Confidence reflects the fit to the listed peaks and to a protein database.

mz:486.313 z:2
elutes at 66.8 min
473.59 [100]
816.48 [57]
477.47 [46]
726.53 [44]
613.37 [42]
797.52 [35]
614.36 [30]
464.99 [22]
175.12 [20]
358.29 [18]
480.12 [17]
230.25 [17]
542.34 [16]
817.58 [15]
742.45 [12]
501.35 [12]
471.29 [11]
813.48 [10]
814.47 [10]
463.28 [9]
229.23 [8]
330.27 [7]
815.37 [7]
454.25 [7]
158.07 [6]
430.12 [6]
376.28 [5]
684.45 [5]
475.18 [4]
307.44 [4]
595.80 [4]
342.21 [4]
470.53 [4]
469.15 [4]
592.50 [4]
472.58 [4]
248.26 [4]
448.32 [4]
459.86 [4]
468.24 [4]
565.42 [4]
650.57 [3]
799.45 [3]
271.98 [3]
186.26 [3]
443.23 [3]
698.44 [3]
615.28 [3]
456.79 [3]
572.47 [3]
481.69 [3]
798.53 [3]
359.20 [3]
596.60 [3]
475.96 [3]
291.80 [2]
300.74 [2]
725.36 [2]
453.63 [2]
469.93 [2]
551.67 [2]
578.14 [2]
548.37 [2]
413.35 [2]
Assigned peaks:
175.12 → y1
359.20 → y3
501.35 → y5
614.36 → y6
358.29 → b1
471.29 → b2
542.34 → b3
613.37 → b4
684.45 → b5
797.52 → b6
158.07 → y1-NH3
342.21 → y3-NH3
454.25 → b2-NH3
330.27 → a1
443.23 → a2
477.47 → p-H2O^2
615.28 → y6 M+1
798.53 → b6 M+1
Matches: {"[+229.1629]-QIAAALR": "80%", "[+229.1629]-QLAAALR": "10%", "[+229.1629]-QLAAAIR": "10%"}
The sequence fits with Ile and with Leu.
Observed mass: 970.611 Da

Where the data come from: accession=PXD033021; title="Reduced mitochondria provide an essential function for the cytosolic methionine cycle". In terms of species, the sample is from Paratrimastix pyriformis. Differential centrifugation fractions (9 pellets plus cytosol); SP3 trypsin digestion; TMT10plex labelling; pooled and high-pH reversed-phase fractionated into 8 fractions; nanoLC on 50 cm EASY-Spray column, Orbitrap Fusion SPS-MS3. Sample conditions: material: cells; tmt channels: differential centrifugation subcellular fractions (LOPIT). Proteolysis was carried out with trypsin. MS2 spectra: CID, acquired on Orbitrap Fusion. MS2 resolution: low (0.5 m/z tolerance).